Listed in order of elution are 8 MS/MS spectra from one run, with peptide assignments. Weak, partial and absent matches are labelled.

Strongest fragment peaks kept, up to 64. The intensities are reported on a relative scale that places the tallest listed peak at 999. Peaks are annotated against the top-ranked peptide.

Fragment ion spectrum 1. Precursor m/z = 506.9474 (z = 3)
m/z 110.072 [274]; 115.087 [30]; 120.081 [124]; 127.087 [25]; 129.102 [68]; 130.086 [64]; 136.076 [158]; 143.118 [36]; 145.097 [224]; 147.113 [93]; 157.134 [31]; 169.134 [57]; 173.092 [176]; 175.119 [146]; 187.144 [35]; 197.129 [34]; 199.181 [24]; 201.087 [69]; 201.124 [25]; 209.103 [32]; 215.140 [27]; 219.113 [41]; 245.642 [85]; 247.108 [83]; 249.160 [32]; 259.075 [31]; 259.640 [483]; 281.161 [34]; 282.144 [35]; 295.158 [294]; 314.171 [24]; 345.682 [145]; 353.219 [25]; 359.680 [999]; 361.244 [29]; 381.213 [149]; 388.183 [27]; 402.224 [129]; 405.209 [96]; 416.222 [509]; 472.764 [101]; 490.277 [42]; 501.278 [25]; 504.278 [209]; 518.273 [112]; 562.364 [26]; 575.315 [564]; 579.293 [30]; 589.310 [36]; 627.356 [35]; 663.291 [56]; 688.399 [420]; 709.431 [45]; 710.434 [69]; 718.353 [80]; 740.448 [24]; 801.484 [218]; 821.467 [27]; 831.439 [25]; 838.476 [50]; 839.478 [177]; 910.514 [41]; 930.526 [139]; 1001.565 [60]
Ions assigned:
175.119  y1 +R
405.209  y3 +TE
504.278  y4 +V
575.315  y5 +A
688.399  y6 +L
801.484  y7 +L
930.526  y8 +E
1001.565  y9 +A
282.144  b3 +(+26.02)-PSA
381.213  b4 +V
518.273  b5 +H
259.640  b5^2+
589.310  b6 +A
295.158  b6^2+
718.353  b7 +E
359.680  b7^2+
831.439  b8 +L
416.222  b8^2+
472.764  b9^2+ +L
388.183  y3-NH3
353.219  a4
490.277  a5
173.092  internal AE-CO
201.087  internal AE
201.124  internal VT
209.103  internal HA
314.171  internal AEL
110.072  H immonium
Best candidate: (+26.02)-PSAVHAELLAVTER (confidence 0.80)

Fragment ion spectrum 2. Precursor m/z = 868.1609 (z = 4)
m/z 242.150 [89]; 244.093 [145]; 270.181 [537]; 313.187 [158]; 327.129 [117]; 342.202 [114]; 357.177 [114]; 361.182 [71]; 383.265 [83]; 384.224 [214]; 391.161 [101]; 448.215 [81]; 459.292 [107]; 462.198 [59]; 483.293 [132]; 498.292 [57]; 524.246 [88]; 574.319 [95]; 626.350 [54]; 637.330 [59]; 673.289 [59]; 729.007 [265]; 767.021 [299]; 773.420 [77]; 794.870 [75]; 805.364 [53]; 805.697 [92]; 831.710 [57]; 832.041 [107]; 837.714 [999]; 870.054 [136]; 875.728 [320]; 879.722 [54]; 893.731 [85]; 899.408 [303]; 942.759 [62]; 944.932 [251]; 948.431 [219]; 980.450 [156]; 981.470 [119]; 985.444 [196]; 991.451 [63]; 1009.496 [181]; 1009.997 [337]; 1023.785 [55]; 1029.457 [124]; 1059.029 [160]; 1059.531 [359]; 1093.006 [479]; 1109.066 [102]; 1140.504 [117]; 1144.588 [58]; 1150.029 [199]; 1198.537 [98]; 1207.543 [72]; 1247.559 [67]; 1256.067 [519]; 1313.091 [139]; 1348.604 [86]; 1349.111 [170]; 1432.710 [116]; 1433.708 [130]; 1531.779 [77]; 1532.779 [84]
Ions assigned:
448.215  y4
794.870  y14^2+
944.932  y16^2+ +HY
980.450  y17^2+ +A
1093.006  y19^2+ +PQ
729.007  y19^3+
1150.029  y20^2+ +N
767.021  y20^3+
1207.543  y21^2+ +D
805.364  y21^3+
1256.067  y22^2+ +P
837.714  y22^3+
1313.091  y23^2+ +N
875.728  y23^3+
1348.604  y24^2+ +A
899.408  y24^3+
948.431  y25^3+ +F
1029.457  y27^3+ +DQ
270.181  b3 +GVI
383.265  b4 +L
498.292  b5 +D
626.350  b6 +Q
773.420  b7 +F
1198.537  y21-H2O^2+
1247.559  y22-NH3^2+
244.093  internal DQ
327.129  internal NPD
342.202  internal ILD
357.177  internal LDQ
391.161  internal DQF
462.198  internal DQFA
805.697  y21^3+ M+1
1349.111  y24^2+ M+1
Best candidate: GVILDQFANPDNPQAHYEGTGPEIWRDTDGR selected as M+1 (confidence 0.90)
Mods: none; Taxon: Cupriavidus necator

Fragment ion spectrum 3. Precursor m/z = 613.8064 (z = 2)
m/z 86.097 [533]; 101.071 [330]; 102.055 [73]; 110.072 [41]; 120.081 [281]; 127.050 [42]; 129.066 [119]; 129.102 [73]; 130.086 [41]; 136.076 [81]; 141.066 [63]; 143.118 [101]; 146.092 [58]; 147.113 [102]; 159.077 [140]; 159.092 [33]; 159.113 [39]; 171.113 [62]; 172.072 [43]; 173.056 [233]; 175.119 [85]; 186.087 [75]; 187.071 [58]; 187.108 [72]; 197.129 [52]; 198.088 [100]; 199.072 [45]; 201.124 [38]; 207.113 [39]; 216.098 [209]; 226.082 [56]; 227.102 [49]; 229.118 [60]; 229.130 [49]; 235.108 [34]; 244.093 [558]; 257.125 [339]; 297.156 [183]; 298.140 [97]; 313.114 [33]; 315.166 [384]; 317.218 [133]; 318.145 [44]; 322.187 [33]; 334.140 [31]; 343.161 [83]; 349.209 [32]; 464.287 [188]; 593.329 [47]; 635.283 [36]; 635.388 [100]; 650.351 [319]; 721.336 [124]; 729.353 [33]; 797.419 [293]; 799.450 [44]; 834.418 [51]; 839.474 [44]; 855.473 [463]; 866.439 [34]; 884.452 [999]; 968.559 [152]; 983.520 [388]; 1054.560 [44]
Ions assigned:
147.113  y1 +K
317.218  y3 +GL
464.287  y4 +F
593.329  y5 +E
650.351  y6 +G
797.419  y7 +F
884.452  y8 +S
983.520  y9 +V
1054.560  y10 +A
173.056  b2 +GN(+0.98)
244.093  b3 +A
343.161  b4 +V
129.102  y1-H2O
130.086  y1-NH3
866.439  y8-H2O
226.082  b3-H2O
216.098  a3
315.166  a4
143.118  internal AV-CO
159.077  internal N(+0.98)A-CO
159.113  internal VS-CO
171.113  internal AV
187.071  internal N(+0.98)A
187.108  internal VS
207.113  internal SF-CO
235.108  internal SF
334.140  internal FGE
86.097  L/I immonium
102.055  E immonium
120.081  F immonium
Best candidate: GN(+0.98)AVSFGEFGLK (confidence 0.98)
Mods: deamidation on N2; Taxon: Cupriavidus necator

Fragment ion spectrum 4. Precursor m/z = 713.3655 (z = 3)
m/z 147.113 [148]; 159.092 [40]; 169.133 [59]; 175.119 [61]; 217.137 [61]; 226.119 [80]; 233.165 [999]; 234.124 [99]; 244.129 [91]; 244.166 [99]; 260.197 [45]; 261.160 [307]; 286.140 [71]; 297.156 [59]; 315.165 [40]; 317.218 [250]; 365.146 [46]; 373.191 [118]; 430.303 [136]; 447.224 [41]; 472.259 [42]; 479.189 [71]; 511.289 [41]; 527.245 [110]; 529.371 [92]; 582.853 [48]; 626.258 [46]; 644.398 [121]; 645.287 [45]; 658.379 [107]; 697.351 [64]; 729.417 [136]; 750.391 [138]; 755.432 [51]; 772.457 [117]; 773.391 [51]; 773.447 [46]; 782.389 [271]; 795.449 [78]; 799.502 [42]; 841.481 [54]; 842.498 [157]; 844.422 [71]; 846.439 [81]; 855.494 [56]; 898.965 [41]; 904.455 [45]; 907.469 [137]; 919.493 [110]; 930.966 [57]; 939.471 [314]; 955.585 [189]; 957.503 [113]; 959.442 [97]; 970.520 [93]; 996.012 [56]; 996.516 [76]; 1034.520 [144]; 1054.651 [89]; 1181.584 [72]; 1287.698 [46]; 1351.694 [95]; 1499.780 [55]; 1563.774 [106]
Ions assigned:
147.113  y1 +K
260.197  y2 +L
317.218  y3 +G
430.303  y4 +L
529.371  y5 +V
644.398  y6 +D
772.457  y7 +Q
919.493  y8 +M(+15.99)
1034.520  y9 +D
1181.584  y10 +F
1351.694  y12 +GL
1563.774  y14 +PN(+0.98)
782.389  y14^2+
846.439  y15^2+ +K
939.471  y17^2+ +AD
996.012  y18^2+ +L
261.160  b2 +FL
447.224  b4 +AD
844.422  b8
957.503  b9 +L
755.432  y7-NH3
855.494  y8-CH4SO
970.520  y9-CH4SO
1287.698  y12-CH4SO
1499.780  y14-CH4SO
750.391  y14-CH4SO^2+
773.391  y14-H2O^2+
907.469  y17-CH4SO^2+
233.165  a2
244.129  internal DK
286.140  internal N(+0.98)GL
315.165  internal ADK
645.287  internal PN(+0.98)GLFD
996.516  y18^2+ M+1
Best candidate: FLADKPN(+0.98)GLFDM(+15.99)QDVLGLK (confidence 0.95)
Mods: deamidation on N7 and oxidation on M12; Taxon: Cupriavidus necator

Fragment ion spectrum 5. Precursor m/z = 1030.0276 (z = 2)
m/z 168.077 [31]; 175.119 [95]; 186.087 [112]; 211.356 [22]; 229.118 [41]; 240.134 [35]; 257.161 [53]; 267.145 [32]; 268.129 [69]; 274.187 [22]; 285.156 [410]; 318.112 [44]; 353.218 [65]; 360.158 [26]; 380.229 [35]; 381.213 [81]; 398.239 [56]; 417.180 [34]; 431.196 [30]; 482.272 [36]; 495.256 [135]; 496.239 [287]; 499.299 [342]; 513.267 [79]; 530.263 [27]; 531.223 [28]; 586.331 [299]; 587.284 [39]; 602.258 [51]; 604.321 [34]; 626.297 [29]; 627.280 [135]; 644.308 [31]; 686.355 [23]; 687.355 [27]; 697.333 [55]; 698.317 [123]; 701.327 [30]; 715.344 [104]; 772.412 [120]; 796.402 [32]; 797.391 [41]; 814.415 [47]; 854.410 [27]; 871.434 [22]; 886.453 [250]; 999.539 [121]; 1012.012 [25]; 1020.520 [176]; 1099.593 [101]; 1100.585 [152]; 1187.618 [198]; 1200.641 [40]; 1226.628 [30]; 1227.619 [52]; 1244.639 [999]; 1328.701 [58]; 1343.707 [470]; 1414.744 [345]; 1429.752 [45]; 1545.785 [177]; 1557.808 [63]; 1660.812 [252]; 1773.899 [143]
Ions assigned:
175.119  y1 +R
274.187  y2 +V
499.299  y4 +PQ
586.331  y5 +S
772.412  y6 +W
886.453  y7 +N
999.539  y8 +I
1100.585  y9 +T
1187.618  y10 +S
1244.639  y11 +G
1343.707  y12 +V
1414.744  y13 +A
1545.785  y14 +M
1660.812  y15 +D
1773.899  y16 +I
186.087  b2 +QG
285.156  b3 +V
398.239  b4 +I
513.267  b5 +D
644.308  b6 +M
715.344  b7 +A
814.415  b8 +V
871.434  b9 +G
482.272  y4-NH3
1226.628  y11-H2O
1227.619  y11-NH3
168.077  b2-H2O
267.145  b3-H2O
268.129  b3-NH3
380.229  b4-H2O
381.213  b4-NH3
495.256  b5-H2O
496.239  b5-NH3
626.297  b6-H2O
627.280  b6-NH3
697.333  b7-H2O
698.317  b7-NH3
796.402  b8-H2O
797.391  b8-NH3
854.410  b9-NH3
257.161  a3
687.355  a7
1020.520  prec-H2O^2+
229.118  internal ID
318.112  internal DMA
360.158  internal IDM
417.180  internal DMAV
431.196  internal IDMA
Best candidate: QGVIDMAVGSTINWSPQVR selected as M+1 (confidence 0.99)
Mods: none; Taxon: Cupriavidus necator

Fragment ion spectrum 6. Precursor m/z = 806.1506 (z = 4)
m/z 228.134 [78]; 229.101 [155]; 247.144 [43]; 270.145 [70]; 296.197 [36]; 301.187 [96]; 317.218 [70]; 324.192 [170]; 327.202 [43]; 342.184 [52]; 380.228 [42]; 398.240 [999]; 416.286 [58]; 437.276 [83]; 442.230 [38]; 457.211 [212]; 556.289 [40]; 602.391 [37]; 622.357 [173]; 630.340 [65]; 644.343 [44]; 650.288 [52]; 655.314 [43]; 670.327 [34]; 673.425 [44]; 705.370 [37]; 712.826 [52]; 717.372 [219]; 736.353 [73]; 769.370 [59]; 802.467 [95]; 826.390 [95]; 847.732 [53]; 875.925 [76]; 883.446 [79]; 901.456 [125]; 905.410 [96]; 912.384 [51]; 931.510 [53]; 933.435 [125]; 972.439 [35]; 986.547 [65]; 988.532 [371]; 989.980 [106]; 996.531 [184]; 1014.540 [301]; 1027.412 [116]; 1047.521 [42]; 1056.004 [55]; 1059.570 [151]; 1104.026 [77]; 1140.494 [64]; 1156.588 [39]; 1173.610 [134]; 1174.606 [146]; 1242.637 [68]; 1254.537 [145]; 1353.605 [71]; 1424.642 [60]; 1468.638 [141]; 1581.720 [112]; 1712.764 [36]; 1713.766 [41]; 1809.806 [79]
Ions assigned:
301.187  y3 +PGK
398.240  y4 +P
1047.521  y10
655.314  y12^2+ +FD
1424.642  y13 +D
712.826  y13^2+
769.370  y14^2+ +I
826.390  y15^2+ +N
875.925  y16^2+ +V
933.435  y17^2+ +D
989.980  y18^2+ +L
1104.026  y20^2+ +PM
736.353  y20^3+
247.144  b2 +VF
630.340  b5 +FVH
717.372  b6 +S
901.456  b8 +PS
1014.540  b9 +I
1242.637  b11 +PM
380.228  y4-H2O
883.446  b8-H2O
442.230  b8-H2O^2+
996.531  b9-H2O
986.547  a9
228.134  internal NI
229.101  internal PM
327.202  internal VNI
342.184  internal IPM
457.211  internal PMLD
670.327  internal PMLDVN
Best candidate: VFFVHSPSIPMLDVNIDFDAGSRYDPPGK selected as M+1 (confidence 0.99)
Mods: none; Taxon: Cupriavidus necator

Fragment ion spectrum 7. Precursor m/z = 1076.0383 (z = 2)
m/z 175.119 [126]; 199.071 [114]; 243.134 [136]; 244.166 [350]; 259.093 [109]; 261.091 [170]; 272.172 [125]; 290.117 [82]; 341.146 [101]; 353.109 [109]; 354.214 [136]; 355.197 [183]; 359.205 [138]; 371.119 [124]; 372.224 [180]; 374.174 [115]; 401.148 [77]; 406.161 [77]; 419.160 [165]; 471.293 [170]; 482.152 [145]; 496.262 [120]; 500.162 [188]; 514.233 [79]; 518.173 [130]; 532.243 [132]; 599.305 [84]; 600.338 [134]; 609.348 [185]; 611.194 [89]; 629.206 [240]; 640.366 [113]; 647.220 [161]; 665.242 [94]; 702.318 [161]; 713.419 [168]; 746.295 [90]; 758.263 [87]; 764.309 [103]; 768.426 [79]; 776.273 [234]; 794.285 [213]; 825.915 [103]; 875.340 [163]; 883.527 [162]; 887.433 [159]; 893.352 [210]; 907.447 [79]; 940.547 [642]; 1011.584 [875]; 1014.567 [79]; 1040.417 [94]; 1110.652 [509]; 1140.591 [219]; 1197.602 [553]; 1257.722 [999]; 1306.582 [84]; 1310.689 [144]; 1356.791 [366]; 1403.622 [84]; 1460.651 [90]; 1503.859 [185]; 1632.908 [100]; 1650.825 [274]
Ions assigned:
244.166  y2 +PK
372.224  y3 +Q
471.293  y4 +V
600.338  y5 +E
713.419  y6 +L
883.527  y8 +GI
940.547  y9 +G
1011.584  y10 +A
1110.652  y11 +V
1257.722  y12 +F
1356.791  y13 +V
1503.859  y14 +F
1632.908  y15 +E
518.173  b5
647.220  b6 +E
794.285  b7 +F
893.352  b8 +V
1040.417  b9 +F
354.214  y3-H2O
355.197  y3-NH3
371.119  b4-H2O
500.162  b5-H2O
629.206  b6-H2O
776.273  b7-H2O
875.340  b8-H2O
243.134  internal LE
259.093  internal EE
406.161  internal EEF
Best candidate: EDGSEEFVFVAGGILEVQPK selected as M+1 (confidence 0.99)
Mods: none; Taxon: Cupriavidus necator

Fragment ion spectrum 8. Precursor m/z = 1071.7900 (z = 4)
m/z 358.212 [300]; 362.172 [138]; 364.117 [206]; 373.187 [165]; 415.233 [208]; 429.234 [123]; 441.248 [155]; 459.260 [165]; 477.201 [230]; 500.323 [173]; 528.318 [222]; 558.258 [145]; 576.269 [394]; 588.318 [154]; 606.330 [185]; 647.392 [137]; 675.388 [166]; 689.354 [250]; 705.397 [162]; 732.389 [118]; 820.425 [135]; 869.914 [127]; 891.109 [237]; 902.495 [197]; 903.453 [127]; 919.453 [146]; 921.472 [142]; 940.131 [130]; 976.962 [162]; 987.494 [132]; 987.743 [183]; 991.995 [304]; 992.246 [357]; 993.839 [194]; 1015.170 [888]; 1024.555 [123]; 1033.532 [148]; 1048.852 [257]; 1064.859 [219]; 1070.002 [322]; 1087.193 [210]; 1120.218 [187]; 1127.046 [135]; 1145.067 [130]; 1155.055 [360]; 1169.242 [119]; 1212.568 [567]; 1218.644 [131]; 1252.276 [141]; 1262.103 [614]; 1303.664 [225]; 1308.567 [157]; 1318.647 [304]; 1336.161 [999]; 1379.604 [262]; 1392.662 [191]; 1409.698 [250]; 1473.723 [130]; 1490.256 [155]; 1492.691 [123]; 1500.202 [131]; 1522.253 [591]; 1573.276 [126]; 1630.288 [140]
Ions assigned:
1024.555  y9
1145.067  y21^2+
1336.161  y25^2+
891.109  y25^3+
1409.698  y26^2+ +F
940.131  y26^3+
1473.723  y28^2+ +GA
1522.253  y29^2+ +P
1015.170  y29^3+
1048.852  y30^3+ +T
1630.288  y31^2+ +D
1087.193  y31^3+
1120.218  y32^3+ +V
1169.242  y33^3+ +F
415.233  b4
528.318  b5 +I
675.388  b6 +F
1490.256  y29-CH4SO^2+
500.323  a5
647.392  a6
358.212  internal PIF
362.172  internal FVD
373.187  internal PGAF
459.260  internal PIFT
606.330  internal PIFTF
705.397  internal PIFTFV
Best candidate: FGLPIFTFVDTPGAFPGIDAEERGQSEAIGHNLYVM(+15.99)AGLK selected as M+3 (confidence 0.90)
Mods: oxidation on M36; Taxon: Cupriavidus necator

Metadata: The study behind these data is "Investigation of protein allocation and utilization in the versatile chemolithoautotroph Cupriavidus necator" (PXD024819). The sample is from Cupriavidus necator H16. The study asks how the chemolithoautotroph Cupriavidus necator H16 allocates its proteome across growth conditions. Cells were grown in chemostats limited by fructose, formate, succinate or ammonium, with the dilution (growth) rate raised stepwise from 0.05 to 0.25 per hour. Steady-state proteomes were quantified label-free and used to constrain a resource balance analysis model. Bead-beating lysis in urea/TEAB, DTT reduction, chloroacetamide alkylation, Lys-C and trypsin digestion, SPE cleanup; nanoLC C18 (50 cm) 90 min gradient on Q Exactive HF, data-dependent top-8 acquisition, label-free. The sample: strain: H16 (DSM 428); genome: GCA_000009285.2; material: whole cells; setting: chemostat steady state; medium: minimal medium, ammonium limitation (fructose carbon source); dilution rate: 0.20 per hour. Protease used: trypsin. Acquired on Q Exactive HF with HCD.